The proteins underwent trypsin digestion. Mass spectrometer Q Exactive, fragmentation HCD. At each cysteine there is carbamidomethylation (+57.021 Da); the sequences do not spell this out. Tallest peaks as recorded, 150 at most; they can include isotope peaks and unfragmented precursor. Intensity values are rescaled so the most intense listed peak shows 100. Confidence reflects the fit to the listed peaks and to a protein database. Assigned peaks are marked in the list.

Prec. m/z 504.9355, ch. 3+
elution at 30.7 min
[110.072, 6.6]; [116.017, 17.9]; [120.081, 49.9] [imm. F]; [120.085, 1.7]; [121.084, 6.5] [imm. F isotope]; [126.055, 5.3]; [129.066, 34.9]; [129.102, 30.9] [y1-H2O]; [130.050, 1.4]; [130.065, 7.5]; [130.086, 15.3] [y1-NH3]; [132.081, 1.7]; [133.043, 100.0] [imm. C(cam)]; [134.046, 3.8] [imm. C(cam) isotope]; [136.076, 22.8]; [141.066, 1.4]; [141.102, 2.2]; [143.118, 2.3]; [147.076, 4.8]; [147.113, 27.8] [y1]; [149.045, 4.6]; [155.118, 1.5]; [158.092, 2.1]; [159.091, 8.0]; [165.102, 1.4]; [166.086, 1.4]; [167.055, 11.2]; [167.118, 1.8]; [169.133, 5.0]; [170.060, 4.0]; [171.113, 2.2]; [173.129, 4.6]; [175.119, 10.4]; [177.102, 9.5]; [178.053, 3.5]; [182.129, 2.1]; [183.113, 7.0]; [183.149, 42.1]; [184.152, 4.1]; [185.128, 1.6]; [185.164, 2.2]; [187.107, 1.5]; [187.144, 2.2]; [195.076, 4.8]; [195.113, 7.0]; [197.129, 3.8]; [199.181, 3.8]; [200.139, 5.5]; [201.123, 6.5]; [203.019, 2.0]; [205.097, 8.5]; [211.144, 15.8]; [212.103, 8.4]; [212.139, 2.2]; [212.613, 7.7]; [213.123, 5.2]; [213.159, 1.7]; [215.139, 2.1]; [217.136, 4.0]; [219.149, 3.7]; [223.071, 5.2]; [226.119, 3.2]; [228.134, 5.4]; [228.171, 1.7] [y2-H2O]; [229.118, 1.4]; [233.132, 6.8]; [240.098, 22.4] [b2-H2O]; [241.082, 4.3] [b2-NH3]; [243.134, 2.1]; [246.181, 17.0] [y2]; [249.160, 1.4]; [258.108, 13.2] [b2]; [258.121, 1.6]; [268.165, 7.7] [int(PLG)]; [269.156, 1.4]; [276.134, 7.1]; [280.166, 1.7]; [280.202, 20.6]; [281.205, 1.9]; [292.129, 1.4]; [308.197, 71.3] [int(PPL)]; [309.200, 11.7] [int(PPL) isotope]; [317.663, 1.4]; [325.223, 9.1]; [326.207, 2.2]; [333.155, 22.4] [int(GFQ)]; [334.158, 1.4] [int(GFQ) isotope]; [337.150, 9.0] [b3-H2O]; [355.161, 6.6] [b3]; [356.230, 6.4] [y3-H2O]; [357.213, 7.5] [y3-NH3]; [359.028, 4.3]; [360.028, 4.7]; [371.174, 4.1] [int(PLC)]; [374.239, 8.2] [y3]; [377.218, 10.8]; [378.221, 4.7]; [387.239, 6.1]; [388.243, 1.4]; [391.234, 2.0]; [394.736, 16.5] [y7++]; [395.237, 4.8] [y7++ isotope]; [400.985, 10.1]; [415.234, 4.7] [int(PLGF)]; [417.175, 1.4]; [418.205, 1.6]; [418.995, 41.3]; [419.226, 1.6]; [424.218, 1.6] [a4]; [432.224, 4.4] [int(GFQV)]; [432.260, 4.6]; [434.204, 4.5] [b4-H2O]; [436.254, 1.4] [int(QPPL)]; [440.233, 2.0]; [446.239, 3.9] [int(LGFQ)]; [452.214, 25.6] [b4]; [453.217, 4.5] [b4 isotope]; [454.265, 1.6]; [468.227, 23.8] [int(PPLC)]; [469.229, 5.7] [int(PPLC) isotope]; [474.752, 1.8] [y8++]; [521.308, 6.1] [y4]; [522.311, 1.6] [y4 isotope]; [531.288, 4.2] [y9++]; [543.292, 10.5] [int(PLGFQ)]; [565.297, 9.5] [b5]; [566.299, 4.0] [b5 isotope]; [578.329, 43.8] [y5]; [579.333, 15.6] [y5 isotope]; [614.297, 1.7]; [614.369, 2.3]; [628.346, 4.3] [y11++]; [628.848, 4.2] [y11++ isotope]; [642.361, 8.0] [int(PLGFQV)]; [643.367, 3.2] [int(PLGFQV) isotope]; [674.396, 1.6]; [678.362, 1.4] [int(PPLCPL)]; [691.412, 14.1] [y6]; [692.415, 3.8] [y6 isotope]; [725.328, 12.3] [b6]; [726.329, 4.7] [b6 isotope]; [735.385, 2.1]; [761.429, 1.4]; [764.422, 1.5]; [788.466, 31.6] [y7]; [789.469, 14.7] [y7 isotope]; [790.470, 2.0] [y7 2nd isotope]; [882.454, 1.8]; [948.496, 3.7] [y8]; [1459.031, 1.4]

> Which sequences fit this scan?
EQPPLCPLGFQVK [0.99]

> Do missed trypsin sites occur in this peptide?
Missed sites: 0.

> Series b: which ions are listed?
b2, b3, b4, b5 and b6.

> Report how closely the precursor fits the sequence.
The theoretical value, m/z 504.9342, yields a relative error of +2.7 ppm.